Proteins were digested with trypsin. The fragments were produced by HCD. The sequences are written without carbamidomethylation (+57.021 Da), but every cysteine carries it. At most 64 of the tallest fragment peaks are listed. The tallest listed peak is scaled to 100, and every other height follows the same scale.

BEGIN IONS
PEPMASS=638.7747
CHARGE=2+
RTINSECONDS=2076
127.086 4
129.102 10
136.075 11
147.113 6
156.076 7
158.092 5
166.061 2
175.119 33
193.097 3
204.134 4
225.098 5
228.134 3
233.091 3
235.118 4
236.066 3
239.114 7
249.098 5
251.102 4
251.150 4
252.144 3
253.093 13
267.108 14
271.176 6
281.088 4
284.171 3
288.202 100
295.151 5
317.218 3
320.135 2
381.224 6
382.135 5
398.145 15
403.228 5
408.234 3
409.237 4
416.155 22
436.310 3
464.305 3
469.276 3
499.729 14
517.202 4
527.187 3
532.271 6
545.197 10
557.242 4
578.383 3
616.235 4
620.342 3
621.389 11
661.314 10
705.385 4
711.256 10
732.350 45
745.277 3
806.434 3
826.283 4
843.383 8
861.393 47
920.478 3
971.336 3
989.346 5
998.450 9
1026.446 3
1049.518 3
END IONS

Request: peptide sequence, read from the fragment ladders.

Taking the precursor at m/z 638.7747 with its charge of 2+, we get a neutral mass of 1275.535 Da.

With water plus a proton (19.018) as the starting point, the y ladder from the C-terminus reads:
y1 175.119: +156.101 = R
y2 288.202: +113.083 = L/I
y3 403.228: +115.026 = D
y4 532.271: +129.043 = E
y5 661.314: +129.043 = E
y6 732.350: +71.036 = A
y7 861.393: +129.043 = a gap consistent with E
y8 998.450: +137.057 = H
Going from the last y ion to the whole peptide (MH+): 278.09 = maybe D + Y, or F + M, or M + M(+15.99); order not shown

From a start of one proton (1.007), the b ions read from the N-terminal end:
b? 416.155: +415.148 = an unassigned stretch
b? 545.197: +129.042 = a gap consistent with E
b? 616.235: +71.038 = A
b? 745.277: +129.042 = E
b? 989.346: +244.069 = maybe D + E, or M(+15.99) + P; order not shown
From the last b ion to the whole peptide (MH+ - H2O): 269.19 = maybe L/I + R; order not shown

Sequence with mass gaps: [278.09 Da]H[129.042 Da]AEEDLR. I and L are not distinguished.

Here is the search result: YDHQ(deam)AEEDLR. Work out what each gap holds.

278.09 = YD (calculated 278.090)
129.042 = Q(deam) (calculated 129.043)
Peptide mass: 1275.537 Da (calculated).

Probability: 99%
Annotation:
- 175.119: y1
- 288.202: y2
- 403.228: y3
- 532.271: y4
- 661.314: y5
- 732.350: y6
- 861.393: y7
- 998.450: y8
- 499.729: y8 2+
- 557.242: y9 2+
- 416.155: b3
- 545.197: b4
- 616.235: b5
- 745.277: b6
- 989.346: b8
- 158.092: y1-NH3
- 271.176: y2-NH3
- 843.383: y7-H2O
- 398.145: b3-H2O
- 527.187: b4-H2O
- 971.336: b8-H2O
- 251.102: a2
- 517.202: a4
- 225.098: internal-DH-CO
- 239.114: internal-HQ(deam)-CO
- 253.093: internal-DH
- 267.108: internal-HQ(deam)
- 382.135: internal-DHQ(deam)
- 136.075: imm Y